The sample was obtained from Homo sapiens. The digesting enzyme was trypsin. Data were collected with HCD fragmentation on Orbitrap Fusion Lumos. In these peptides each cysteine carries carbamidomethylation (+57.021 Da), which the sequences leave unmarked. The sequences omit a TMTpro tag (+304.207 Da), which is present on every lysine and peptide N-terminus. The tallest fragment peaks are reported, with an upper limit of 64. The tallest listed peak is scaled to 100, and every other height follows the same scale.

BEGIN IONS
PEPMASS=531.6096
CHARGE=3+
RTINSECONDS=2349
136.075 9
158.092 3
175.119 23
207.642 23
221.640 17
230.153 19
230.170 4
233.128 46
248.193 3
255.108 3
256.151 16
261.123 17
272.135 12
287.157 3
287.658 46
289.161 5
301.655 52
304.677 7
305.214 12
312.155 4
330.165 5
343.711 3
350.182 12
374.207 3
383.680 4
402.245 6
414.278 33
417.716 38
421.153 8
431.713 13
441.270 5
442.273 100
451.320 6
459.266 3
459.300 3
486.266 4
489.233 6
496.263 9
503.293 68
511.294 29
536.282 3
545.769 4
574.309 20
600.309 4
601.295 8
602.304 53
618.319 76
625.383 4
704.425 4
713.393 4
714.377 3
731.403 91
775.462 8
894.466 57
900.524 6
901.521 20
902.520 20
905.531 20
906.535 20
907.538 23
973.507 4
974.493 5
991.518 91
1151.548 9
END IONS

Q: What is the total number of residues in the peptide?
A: The peptide is 10 residues long.

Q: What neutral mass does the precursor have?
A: Using (m/z − 1.00728) × 3, the mass is 1591.807 Da.

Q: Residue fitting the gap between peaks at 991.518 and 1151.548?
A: It works out to 160.030, which fits cysteine (C) with carbamidomethylation (residue mass 160.031).

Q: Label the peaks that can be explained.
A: 175.119 y1 +R, 289.161 y2 +N, 402.245 y3 +I, 503.293 y4 +T, 618.319 y5 +D, 731.403 y6 +L, 894.466 y7 +Y, 991.518 y8 +P, 496.263 y8 2+, 1151.548 y9 +C, 442.273 b1 +H, 221.640 b1 2+, 602.304 b2 +C, 301.655 b2 2+, 350.182 b3 2+ +P, 431.713 b4 2+ +Y, 545.769 b6 2+ +LD, 158.092 y1-NH3, 272.135 y2-NH3, 486.266 y4-NH3, 600.309 y5-H2O, 601.295 y5-NH3, 713.393 y6-H2O, 714.377 y6-NH3, 973.507 y8-H2O, 974.493 y8-NH3, 414.278 a1, 574.309 a2, 233.128 int PY-CO, 261.123 int PY, 312.155 int LDT-H2O, 330.165 int LDT, 374.207 int PYL, 421.153 int CPY, 489.233 int PYLD, 136.075 imm(Y), 305.214 intact tag

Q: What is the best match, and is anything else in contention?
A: HCPYLDTINR (99%)

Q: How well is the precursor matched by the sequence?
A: The mass error is -2.0 ppm, as the calculated m/z is 531.6107.

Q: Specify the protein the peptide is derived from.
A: Ubiquitin carboxyl-terminal hydrolase 39 (USP39, Q53GS9), residues 104 to 113.